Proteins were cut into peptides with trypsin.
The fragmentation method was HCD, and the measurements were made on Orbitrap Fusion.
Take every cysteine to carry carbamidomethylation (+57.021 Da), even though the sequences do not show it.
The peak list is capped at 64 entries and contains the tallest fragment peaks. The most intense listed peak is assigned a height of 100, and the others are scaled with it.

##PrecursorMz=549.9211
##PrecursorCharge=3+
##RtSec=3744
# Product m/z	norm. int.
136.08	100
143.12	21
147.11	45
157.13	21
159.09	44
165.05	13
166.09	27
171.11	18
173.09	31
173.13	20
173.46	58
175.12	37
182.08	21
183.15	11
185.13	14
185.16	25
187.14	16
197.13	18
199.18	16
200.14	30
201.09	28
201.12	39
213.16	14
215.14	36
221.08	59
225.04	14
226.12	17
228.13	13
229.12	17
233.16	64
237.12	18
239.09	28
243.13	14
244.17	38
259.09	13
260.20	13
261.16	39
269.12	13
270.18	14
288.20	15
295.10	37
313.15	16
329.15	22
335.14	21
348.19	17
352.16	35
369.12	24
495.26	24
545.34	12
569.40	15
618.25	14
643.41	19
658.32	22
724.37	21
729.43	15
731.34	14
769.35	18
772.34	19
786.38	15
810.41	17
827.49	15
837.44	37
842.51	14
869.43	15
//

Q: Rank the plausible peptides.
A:
- AEAAQM[Oxidation]LMQYFSNK (prob. 0.95)

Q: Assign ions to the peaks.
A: y1 147.11 | y2 261.16 | y3 348.19 | y4 495.26 | y5 658.32 | y6 786.38 | b2 201.09 | b6 618.25 | b7 731.34 | y3-NH3 2+ 166.09 | y6-NH3 769.35 | a2 173.09 | immonium Y 136.08

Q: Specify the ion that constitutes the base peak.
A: m/z 136.08 represents immonium Y, namely the immonium ion of tyrosine.